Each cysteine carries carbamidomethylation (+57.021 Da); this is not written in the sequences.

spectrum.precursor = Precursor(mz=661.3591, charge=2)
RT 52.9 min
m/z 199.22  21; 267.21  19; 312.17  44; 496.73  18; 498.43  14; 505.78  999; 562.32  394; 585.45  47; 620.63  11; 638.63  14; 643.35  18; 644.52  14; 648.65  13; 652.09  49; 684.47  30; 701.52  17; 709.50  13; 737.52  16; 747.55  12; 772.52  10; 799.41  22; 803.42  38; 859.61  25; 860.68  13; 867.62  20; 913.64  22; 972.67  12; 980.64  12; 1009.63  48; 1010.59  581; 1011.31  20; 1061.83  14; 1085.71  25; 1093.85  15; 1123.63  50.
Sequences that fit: {"VVIPNDVSNQAR(+10.01)": "99%"}
PTMs: a heavy SILAC label on R12
Calculated mass: 1320.7025 Da
Precursor error: +0.8 ppm
Explained intensity: 83%
From protein: Lipoprotein (NWMN_0428, A0A0H3K722)
Location: 125-136
Observed mass: 1320.704 Da
Order not fixed by the main ion series: S8-R12
Peak annotations: y9^2 = 505.78; y9 = 1010.59; y10^2 = 562.32; y10 = 1123.63; y5 = 585.45; b3 = 312.17; y6 = 684.47; y7 = 799.41; y8 = 913.64; b2 = 199.22; b7 = 737.52

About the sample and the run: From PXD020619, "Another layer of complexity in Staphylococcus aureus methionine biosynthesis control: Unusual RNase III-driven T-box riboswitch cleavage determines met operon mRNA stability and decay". Derived from Staphylococcus aureus subsp. aureus str. Newman. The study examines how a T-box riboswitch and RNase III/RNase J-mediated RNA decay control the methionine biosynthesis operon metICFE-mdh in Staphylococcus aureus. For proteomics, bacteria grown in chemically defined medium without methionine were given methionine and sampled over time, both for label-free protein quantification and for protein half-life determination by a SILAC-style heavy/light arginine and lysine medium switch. Enzyme used for proteolysis: trypsin. Fragmentation was done with CID. Low-resolution MS/MS; allow 0.5 m/z on fragment masses.